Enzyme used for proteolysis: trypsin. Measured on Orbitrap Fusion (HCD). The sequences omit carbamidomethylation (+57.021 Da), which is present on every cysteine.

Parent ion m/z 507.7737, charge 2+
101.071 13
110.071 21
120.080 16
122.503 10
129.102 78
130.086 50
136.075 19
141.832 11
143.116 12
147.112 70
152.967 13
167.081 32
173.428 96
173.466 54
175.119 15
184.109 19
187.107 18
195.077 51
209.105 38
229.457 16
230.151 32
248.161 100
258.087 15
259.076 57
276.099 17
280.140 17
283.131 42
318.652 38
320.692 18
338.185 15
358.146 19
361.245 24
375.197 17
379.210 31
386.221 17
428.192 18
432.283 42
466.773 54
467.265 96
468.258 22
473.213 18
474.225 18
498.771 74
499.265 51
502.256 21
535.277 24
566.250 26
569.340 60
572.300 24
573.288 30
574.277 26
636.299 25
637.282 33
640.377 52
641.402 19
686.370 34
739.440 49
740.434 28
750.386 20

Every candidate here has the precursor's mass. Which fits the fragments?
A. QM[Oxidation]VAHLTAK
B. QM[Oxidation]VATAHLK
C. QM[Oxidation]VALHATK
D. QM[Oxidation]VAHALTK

QM[Oxidation]VAHALTK, listed as D.

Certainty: confident, 99%
Peak assignments: {"y1": 147.112, "y2": 248.161, "y3": 361.245, "y4": 432.283, "y5": 569.340, "y6": 640.377, "y6 2+": 320.692, "y7": 739.440, "b2": 276.099, "y1-H2O": 129.102, "y1-NH3": 130.086, "y2-H2O": 230.151, "b2-H2O": 258.087, "b2-NH3": 259.076, "b3-NH3": 358.146, "b4-H2O": 428.192, "b5-H2O 2+": 283.131, "b6-H2O": 636.299, "b6-NH3": 637.282, "b6-H2O 2+": 318.652, "b7-H2O 2+": 375.197, "a1": 101.071, "parent-H2O 2+": 498.771, "parent-NH3 2+": 499.265, "int(AH)": 209.105, "int(AHA)": 280.140, "int(VAHA)": 379.210, "Imm-H": 110.071}